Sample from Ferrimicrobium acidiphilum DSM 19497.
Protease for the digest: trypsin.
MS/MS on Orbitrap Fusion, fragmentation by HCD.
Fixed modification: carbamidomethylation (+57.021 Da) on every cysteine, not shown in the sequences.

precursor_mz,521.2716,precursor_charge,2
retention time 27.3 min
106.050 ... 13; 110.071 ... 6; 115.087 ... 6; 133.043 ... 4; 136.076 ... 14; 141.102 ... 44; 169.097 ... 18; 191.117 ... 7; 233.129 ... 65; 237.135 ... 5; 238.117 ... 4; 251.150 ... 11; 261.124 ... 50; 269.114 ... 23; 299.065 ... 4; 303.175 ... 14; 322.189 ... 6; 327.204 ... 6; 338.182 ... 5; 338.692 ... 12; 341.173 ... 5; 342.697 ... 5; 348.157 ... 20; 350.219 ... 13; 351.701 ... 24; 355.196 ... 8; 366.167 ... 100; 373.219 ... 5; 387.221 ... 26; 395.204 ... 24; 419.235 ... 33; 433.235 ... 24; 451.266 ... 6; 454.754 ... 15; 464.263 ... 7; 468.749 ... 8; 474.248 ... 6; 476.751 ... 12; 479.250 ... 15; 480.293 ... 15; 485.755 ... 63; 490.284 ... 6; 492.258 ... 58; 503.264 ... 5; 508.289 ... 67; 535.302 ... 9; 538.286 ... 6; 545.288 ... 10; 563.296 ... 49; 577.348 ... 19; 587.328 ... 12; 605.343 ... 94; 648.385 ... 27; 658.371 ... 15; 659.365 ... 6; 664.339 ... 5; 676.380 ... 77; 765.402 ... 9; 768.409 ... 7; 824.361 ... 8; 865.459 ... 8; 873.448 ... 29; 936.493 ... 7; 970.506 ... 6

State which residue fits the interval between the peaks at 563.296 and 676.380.
Observed 113.084, residue mass 113.084, matched to leucine or isoleucine (L/I).

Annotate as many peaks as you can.
  106.050 y1 +S
  269.114 y2 +Y
  366.167 y3 +P
  479.250 y4 +I
  873.448 y8
  970.506 y9 +P
  485.755 y9 2+
  169.097 b2 +AP
  563.296 b6
  676.380 b7 +I
  338.692 b7 2+
  387.221 b8 2+ +P
  936.493 b9 +Y
  468.749 b9 2+
  348.157 y3-H2O
  476.751 y9-H2O 2+
  545.288 b6-H2O
  658.371 b7-H2O
  141.102 a2
  535.302 a6
  648.385 a7
  233.129 int(PY-CO)
  237.135 int(VH)
  251.150 int(HI)
  261.124 int(PY)
  338.182 int(TVH)
  350.219 int(VHI)
  355.196 int(PGTV)
  395.204 int(GTVH)
  451.266 int(TVHI)
  492.258 int(PGTVH)
  605.343 int(PGTVHI)
  110.071 H immonium
  136.076 Y immonium

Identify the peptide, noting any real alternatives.
APGTVHIPYS
Confidence: 0.99
Other candidates: none close

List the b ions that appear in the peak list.
b2, b6, b7, b8 and b9.

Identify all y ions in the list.
y1, y2, y3, y4, y8 and y9.

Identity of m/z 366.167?
The peak at m/z 366.167 is assigned to y3, which represents the last 3 residues (PYS), charge 1+.

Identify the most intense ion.
Ion: y3. m/z: 366.167. Corresponds to the last 3 residues (PYS), charge 1+.